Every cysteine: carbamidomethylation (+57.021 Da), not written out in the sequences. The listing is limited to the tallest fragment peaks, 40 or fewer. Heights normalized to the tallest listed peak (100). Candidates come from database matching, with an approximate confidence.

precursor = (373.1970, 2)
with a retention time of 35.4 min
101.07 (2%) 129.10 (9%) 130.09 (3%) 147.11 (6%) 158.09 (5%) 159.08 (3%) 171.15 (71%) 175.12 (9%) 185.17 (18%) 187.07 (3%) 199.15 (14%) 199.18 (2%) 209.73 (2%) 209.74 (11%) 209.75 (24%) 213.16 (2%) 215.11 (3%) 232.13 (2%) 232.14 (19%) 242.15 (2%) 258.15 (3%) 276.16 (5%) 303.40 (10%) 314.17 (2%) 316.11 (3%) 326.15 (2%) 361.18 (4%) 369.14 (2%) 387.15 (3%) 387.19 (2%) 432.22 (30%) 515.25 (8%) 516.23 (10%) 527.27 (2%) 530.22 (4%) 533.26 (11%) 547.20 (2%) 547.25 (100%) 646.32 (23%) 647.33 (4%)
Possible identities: {"VVDAEGR": "99%"}
Calculated mass: 744.3766 Da
Precursor mass error: +3.8 ppm
Backbone bonds with an ion: 6 of 6
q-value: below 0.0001
Stretches of unproven order: none
Marked peaks:
ion	m/z
y(1)	175.12
y(2)	232.14
y(3)	361.18
y(4)	432.22
y(5)	547.25
y(6)	646.32
b(2)	199.15
b(3)	314.17
y(1)-NH3	158.09
y(2)-NH3	215.11
y(5)-NH3	530.22
a(2)	171.15
DA-CO internal	159.08
DA internal	187.07
DAE internal	316.11

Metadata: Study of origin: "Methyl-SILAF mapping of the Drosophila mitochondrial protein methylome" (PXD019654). Sample organism: Drosophila melanogaster. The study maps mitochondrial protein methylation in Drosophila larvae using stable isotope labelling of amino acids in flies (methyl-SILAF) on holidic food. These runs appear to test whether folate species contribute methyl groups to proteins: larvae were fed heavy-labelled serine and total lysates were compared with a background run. Proteolysis was carried out with trypsin. Fragmentation method: HCD.